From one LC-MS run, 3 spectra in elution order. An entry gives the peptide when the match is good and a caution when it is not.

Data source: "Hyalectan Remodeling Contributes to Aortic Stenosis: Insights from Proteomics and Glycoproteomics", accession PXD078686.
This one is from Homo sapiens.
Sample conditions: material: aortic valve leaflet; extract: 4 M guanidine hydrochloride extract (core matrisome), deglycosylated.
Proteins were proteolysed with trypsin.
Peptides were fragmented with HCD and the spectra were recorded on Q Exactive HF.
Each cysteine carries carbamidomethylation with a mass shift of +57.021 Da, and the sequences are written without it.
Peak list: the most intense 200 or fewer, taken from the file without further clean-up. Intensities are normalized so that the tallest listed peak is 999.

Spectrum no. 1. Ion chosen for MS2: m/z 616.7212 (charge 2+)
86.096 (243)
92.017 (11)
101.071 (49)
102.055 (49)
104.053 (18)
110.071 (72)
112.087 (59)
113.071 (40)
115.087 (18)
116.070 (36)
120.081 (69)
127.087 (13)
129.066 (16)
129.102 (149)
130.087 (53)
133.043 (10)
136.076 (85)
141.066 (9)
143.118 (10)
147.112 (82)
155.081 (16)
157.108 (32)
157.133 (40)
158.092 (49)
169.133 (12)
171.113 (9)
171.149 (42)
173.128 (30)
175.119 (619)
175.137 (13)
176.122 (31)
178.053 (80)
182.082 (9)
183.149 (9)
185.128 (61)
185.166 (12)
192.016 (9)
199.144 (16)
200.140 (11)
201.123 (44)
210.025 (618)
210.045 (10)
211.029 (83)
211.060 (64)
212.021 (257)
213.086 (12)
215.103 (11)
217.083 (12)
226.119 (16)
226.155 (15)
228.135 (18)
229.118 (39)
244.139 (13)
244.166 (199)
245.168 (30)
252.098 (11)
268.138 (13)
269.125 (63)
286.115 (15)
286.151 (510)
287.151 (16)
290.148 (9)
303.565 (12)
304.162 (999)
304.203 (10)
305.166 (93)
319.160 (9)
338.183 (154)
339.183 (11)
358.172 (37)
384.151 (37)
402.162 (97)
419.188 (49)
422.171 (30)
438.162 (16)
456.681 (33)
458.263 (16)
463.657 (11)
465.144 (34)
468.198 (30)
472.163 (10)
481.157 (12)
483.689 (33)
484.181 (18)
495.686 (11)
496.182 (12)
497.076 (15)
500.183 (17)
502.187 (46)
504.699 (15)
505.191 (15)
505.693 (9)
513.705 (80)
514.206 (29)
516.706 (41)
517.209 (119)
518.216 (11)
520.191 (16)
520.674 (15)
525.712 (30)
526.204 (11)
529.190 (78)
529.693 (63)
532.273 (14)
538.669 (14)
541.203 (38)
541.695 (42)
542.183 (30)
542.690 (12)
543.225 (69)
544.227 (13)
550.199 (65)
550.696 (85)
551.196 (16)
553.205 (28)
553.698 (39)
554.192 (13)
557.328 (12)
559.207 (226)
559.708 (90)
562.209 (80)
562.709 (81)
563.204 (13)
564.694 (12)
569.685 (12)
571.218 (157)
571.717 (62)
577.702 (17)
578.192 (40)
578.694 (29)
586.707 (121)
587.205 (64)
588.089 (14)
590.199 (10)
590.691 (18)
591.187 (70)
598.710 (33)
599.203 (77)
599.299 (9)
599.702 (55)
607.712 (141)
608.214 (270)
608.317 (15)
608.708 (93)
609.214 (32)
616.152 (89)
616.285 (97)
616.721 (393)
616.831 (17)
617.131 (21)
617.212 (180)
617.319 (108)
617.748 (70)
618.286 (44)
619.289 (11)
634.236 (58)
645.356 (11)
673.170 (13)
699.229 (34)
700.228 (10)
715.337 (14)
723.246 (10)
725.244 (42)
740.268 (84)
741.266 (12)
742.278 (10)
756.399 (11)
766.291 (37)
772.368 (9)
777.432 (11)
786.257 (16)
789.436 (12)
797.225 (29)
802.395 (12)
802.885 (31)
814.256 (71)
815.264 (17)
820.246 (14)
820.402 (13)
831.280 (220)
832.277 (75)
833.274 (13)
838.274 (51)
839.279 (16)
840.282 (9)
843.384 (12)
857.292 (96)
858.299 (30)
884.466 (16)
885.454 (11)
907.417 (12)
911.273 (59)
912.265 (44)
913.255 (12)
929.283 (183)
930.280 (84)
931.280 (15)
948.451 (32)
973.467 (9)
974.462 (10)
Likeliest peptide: none found

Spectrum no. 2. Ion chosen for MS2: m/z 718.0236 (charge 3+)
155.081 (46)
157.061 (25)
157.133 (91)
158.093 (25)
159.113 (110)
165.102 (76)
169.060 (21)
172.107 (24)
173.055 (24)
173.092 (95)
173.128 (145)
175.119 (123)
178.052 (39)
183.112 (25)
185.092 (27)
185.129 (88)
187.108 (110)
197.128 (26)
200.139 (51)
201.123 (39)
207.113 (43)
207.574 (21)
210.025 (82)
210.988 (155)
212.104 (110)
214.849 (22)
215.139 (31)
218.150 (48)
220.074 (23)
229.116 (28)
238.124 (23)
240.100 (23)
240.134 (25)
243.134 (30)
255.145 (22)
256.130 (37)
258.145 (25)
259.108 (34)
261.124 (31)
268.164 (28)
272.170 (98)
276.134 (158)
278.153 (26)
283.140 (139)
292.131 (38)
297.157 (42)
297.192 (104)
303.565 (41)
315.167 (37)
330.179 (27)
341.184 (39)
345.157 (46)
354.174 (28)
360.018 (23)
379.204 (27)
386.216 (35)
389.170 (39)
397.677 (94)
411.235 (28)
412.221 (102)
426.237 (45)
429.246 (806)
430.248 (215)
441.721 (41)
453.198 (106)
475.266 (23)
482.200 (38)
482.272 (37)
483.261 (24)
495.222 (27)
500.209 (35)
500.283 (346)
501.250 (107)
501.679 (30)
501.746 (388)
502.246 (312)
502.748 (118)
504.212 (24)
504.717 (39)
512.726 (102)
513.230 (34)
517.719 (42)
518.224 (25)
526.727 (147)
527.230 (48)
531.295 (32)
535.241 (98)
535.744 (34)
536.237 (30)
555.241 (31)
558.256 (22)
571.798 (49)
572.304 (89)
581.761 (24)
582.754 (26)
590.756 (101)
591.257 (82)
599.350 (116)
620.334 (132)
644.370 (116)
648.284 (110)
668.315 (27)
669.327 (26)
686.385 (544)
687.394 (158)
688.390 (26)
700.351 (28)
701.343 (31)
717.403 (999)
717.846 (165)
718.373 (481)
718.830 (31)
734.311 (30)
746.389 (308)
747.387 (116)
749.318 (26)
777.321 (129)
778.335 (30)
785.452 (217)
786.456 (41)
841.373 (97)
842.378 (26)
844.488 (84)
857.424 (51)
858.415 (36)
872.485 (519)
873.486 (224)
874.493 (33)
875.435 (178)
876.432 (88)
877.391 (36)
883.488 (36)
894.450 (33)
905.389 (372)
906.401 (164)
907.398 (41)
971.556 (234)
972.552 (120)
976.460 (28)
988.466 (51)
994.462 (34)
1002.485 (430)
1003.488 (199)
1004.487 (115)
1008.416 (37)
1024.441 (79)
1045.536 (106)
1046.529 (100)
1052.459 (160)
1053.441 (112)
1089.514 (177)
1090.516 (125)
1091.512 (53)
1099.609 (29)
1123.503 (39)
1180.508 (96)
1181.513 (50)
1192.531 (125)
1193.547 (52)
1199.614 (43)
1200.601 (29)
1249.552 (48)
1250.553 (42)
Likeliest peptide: ATGRN(+0.98)M(+15.99)EQFQVSVSVAPNAK via the M+1 peak (prob. 0.90)
Protein match: Inter-alpha-trypsin inhibitor heavy chain H4 (ITIH4, Q14624); Order not shown by the fragments: A1-T2, G3-R4, P17-N18, A19-K20
Peak assignments: [(218.150, "y2 +AK"), (429.246, "y4 +PN"), (500.283, "y5 +A"), (599.350, "y6 +V"), (686.385, "y7 +S"), (785.452, "y8 +V"), (872.485, "y9 +S"), (971.556, "y10 +V"), (1099.609, "y11 +Q"), (173.092, "b2 +AT"), (386.216, "b4 +GR"), (501.250, "b5 +N(+0.98)"), (648.284, "b6 +M(+15.99)"), (777.321, "b7 +E"), (389.170, "b7++"), (905.389, "b8 +Q"), (453.198, "b8++"), (1052.459, "b9 +F"), (526.727, "b9++"), (1180.508, "b10 +Q"), (590.756, "b10++"), (200.139, "y2-H2O"), (201.123, "y2-NH3"), (315.167, "y3-NH3"), (411.235, "y4-H2O"), (412.221, "y4-NH3"), (483.261, "y5-NH3"), (155.081, "b2-H2O"), (212.104, "b3-H2O"), (517.719, "b9-H2O++"), (581.761, "b10-H2O++"), (994.462, "b19-NH3++"), (159.113, "VS-CO internal"), (187.108, "VS internal"), (240.134, "SVA-H2O internal"), (258.145, "SVA internal"), (268.164, "VAP internal"), (276.134, "QF internal"), (283.140, "APN internal"), (430.248, "y4 13C"), (518.224, "b9-H2O++ 13C"), (527.230, "b9++ 13C"), (591.257, "b10++ 13C"), (687.394, "y7 13C"), (786.456, "y8 13C"), (873.486, "y9 13C"), (874.493, "y9 13C2"), (972.552, "y10 13C"), (1181.513, "b10 13C")]

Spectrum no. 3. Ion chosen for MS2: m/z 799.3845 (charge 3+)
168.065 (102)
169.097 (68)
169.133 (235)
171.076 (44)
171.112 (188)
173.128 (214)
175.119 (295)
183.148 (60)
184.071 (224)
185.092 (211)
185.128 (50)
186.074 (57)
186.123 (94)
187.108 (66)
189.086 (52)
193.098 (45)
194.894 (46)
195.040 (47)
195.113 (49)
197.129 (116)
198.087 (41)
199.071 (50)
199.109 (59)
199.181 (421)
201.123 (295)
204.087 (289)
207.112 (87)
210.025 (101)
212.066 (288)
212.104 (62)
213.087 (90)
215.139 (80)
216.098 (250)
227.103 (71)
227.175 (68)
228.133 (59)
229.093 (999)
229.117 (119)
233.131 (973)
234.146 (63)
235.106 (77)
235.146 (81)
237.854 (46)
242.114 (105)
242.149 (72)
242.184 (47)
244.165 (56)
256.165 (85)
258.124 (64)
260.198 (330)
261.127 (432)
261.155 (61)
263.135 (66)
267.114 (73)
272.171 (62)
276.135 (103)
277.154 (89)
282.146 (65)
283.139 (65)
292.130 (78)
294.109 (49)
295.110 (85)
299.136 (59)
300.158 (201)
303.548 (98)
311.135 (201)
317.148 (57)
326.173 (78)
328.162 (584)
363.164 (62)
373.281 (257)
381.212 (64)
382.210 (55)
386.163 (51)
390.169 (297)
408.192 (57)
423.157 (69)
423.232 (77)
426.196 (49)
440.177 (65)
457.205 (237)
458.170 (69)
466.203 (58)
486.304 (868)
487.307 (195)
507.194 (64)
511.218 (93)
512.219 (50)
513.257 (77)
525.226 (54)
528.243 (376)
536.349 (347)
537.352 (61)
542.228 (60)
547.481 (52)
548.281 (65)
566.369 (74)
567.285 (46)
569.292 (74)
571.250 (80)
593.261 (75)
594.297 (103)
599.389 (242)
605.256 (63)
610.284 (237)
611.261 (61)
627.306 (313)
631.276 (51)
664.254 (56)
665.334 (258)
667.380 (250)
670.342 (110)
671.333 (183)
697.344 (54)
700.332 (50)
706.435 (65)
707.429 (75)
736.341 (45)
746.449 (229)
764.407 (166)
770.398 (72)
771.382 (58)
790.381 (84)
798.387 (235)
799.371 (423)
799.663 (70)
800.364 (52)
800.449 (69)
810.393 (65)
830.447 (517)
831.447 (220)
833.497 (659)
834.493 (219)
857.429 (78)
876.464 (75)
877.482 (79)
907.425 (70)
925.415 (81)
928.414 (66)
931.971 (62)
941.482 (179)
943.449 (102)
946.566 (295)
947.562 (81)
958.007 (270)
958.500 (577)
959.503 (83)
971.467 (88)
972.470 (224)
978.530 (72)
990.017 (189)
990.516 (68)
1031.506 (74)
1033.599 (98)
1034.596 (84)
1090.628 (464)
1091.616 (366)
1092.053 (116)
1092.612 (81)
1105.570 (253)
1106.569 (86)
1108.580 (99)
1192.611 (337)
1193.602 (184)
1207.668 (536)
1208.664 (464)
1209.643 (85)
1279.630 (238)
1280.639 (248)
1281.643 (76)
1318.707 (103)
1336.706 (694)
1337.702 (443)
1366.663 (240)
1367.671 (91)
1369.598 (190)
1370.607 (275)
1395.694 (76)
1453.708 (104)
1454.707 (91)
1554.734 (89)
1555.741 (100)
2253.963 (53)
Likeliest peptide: NNVEAVSQTSSSSFQYMYLLK (prob. 0.99)
Protein match: Fibrinogen beta chain (FGB, P02675); Peptide ends: one end was not made by the enzyme; Order not shown by the fragments: S7-Q8, L20-K21
Peak assignments: [(260.198, "y2 +LK"), (373.281, "y3 +L"), (536.349, "y4 +Y"), (667.380, "y5 +M"), (830.447, "y6 +Y"), (958.500, "y7 +Q"), (1105.570, "y8 +F"), (1192.611, "y9 +S"), (1279.630, "y10 +S"), (1366.663, "y11 +S"), (1453.708, "y12 +S"), (1554.734, "y13 +T"), (229.093, "b2 +NN"), (328.162, "b3 +V"), (457.205, "b4 +E"), (528.243, "b5 +A"), (627.306, "b6 +V"), (943.449, "b9 +SQT"), (941.482, "y7-NH3"), (212.066, "b2-NH3"), (311.135, "b3-NH3"), (440.177, "b4-NH3"), (511.218, "b5-NH3"), (610.284, "b6-NH3"), (282.146, "VEA-H2O internal"), (299.136, "SQT-H2O internal"), (300.158, "VEA internal"), (317.148, "SQT internal"), (363.164, "SFQ internal"), (512.219, "b5-NH3 13C"), (537.352, "y4 13C"), (831.447, "y6 13C"), (959.503, "y7 13C"), (1106.569, "y8 13C"), (1280.639, "y10 13C"), (1281.643, "y10 13C2"), (1367.671, "y11 13C"), (1454.707, "y12 13C"), (1555.741, "y13 13C")]